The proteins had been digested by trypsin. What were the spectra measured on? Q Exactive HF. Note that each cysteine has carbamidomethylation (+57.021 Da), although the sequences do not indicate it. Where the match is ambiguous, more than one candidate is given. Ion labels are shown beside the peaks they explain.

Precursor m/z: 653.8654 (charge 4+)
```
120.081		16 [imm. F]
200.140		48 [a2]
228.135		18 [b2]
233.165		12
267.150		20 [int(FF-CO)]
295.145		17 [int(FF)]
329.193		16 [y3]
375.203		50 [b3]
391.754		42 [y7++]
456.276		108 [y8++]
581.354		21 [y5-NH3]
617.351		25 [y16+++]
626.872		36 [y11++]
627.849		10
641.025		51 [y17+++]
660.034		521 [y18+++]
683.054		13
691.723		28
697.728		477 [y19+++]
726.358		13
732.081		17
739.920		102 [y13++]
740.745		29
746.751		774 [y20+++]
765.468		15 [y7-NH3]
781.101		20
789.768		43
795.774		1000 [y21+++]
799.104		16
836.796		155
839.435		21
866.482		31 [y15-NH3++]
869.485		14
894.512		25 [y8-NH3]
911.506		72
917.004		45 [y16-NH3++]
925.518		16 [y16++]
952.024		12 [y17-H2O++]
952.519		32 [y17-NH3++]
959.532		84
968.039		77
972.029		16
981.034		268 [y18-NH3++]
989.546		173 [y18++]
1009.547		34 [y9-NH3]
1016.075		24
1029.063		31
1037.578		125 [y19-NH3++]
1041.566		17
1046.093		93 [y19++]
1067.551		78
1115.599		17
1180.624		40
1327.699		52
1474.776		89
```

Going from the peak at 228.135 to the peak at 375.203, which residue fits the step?
The peaks are 147.068 apart, matching phenylalanine (F) with residue mass 147.068.

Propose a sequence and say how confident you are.
NLFFIGATNRPELLDEALLRPGR
ID confidence: 99%